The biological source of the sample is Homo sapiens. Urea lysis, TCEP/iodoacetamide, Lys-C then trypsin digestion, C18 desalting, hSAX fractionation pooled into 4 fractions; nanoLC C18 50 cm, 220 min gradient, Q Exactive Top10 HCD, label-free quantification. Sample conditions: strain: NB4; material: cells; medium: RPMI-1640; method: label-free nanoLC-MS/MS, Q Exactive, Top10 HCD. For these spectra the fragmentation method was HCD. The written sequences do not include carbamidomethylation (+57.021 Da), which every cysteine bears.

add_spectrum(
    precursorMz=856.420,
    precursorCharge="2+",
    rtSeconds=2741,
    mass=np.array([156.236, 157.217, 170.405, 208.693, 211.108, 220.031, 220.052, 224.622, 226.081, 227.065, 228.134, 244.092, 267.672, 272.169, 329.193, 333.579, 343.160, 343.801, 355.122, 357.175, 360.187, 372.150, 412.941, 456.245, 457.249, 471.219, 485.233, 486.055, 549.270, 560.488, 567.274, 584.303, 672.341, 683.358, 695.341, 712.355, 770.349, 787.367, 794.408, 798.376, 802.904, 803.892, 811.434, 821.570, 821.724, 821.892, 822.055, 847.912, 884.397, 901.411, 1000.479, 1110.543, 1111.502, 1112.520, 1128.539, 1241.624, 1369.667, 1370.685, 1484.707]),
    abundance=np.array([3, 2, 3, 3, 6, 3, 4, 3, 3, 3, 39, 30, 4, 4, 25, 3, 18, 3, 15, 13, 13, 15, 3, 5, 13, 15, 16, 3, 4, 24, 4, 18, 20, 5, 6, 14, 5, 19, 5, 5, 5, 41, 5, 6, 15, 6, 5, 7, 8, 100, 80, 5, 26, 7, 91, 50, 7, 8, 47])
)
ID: VQDQLQVNDNTQGPR (0.99)
PTMs: none
Chemical formula: C69H114N24O27
Backbone bonds with an ion: 11 of 14
Taxon: Homo sapiens
Marked peaks: 901.411 is y8 | 1128.539 is y10 | 1000.479 is y9 | 1241.624 is y11 | 1484.707 is y13 | 228.134 is b2 | 244.092 is internal QD | 1111.502 is y10-17 | 329.193 is y3 | 672.341 is y6 | 787.367 is y7 | 584.303 is b5 | 343.160 is b3 | 485.233 is internal QDQL | 471.219 is b4 | 372.150 is internal QDQ | 712.355 is b6 | 357.175 is internal DQL | 457.249 is y4 | 847.912 is parent-17^2 | 211.108 is b2-17 | 695.341 is b6-17 | 811.434 is b7 | 798.376 is y14-17^2 | 770.349 is y7-17 | 794.408 is b7-17 | 567.274 is b5-17 | 272.169 is y2